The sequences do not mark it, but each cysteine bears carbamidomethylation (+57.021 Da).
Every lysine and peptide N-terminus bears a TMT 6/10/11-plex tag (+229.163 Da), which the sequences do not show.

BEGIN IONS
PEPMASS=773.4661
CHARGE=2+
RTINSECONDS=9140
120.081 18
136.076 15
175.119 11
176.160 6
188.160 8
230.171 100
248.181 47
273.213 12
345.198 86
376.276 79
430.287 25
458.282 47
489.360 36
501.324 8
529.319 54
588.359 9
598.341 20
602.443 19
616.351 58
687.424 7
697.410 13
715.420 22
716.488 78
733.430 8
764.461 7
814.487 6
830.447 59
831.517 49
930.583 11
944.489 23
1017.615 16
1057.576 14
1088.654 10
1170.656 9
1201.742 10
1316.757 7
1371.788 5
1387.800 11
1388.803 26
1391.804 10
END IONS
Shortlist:
#1 DLASVN[+0.9840]NLLK [99%]
Elemental formula: C63[13C]8H122N14[15N]2O21
Mass error: -0.2 ppm
Matched intensity: 83%
Cleavages seen: 9 of 9
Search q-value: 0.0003
Taxon: Homo sapiens
Measured neutral mass: 1544.918 Da
Order not fixed by the main ion series: none
Peaks accounted for:
- cleaved tag, 230.171
- b1, 345.198
- y1, 376.276
- y4, 716.488
- b6, 830.447
- b4, 616.351
- b3, 529.319
- y5, 831.517
- b2, 458.282
- y2, 489.360
- a2, 430.287
- b7, 944.489
- b5, 715.420
- b4-H2O, 598.341
- y3, 602.443
- y7, 1017.615
- b8, 1057.576
- b5-H2O, 697.410
- y6, 930.583
- y9, 1201.742
- y8, 1088.654
- b9, 1170.656
- a4, 588.359
- a3, 501.324
- a5, 687.424
- prec-H2O^2, 764.461
- y5-NH3, 814.487

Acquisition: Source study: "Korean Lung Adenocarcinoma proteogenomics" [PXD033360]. Species sampled: Homo sapiens. Conditions of this sample: material: lung tissue; clinical group: never-smoker lung adenocarcinoma without EGFR or ALK alteration; extract: tryptic peptides, high-pH reversed-phase fraction, global proteome; fraction: 19. Enzyme used for proteolysis: trypsin. Acquired on Q Exactive with HCD.